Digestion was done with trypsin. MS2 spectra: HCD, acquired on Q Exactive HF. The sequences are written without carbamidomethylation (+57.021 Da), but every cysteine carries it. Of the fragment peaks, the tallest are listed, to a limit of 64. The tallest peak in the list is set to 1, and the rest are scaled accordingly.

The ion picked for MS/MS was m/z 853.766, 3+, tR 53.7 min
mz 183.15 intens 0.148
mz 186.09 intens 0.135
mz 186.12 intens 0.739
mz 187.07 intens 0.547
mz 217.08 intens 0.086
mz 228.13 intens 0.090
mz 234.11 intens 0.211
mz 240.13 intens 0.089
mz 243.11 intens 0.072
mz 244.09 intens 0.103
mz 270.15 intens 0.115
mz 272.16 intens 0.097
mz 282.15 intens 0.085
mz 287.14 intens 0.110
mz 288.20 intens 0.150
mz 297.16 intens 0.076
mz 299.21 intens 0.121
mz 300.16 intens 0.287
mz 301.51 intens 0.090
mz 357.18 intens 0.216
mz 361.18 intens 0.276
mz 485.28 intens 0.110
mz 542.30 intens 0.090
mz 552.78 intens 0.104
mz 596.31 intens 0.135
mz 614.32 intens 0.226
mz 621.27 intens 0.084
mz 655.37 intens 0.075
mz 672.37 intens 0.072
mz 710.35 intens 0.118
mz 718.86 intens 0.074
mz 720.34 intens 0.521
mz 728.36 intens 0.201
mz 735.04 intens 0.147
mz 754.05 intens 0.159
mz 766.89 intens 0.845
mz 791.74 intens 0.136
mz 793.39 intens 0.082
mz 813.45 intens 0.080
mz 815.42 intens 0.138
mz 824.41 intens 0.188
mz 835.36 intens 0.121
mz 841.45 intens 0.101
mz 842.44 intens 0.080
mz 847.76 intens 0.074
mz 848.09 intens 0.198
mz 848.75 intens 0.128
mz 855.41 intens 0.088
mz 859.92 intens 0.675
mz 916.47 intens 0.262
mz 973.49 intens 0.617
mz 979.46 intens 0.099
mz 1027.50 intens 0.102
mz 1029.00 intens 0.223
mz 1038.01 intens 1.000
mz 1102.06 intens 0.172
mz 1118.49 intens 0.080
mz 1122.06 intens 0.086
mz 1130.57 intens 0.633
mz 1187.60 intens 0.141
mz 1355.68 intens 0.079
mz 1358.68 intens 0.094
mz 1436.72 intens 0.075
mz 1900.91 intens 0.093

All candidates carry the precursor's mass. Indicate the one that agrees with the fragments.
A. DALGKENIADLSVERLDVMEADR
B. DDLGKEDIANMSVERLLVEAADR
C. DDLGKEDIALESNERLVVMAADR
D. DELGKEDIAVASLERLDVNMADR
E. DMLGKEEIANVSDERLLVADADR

A fits best.

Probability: 0.99
Interpreted peaks: {"y3": 361.18, "y5": 621.27, "y6": 720.34, "y7": 835.36, "y9(2+)": 552.78, "y12(2+)": 710.35, "y13(2+)": 766.89, "y14(2+)": 824.41, "y15(2+)": 859.92, "y16(2+)": 916.47, "y17(2+)": 973.49, "y18(2+)": 1038.01, "y19(2+)": 1102.06, "y20(2+)": 1130.57, "y20(3+)": 754.05, "y21(3+)": 791.74, "y22(3+)": 815.42, "b2": 187.07, "b3": 300.16, "b4": 357.18, "b5": 485.28, "b6": 614.32, "b7": 728.36, "b8": 841.45, "b10": 1027.50, "y18-18(2+)": 1029.00, "y20-17(2+)": 1122.06, "b3-18": 282.15, "b6-18": 596.31, "a3": 272.16, "a8": 813.45, "p-18(3+)": 847.76, "p-17(3+)": 848.09, "int(GK)": 186.12, "int(NI)": 228.13, "int(EN)": 244.09, "int(LGK)": 299.21}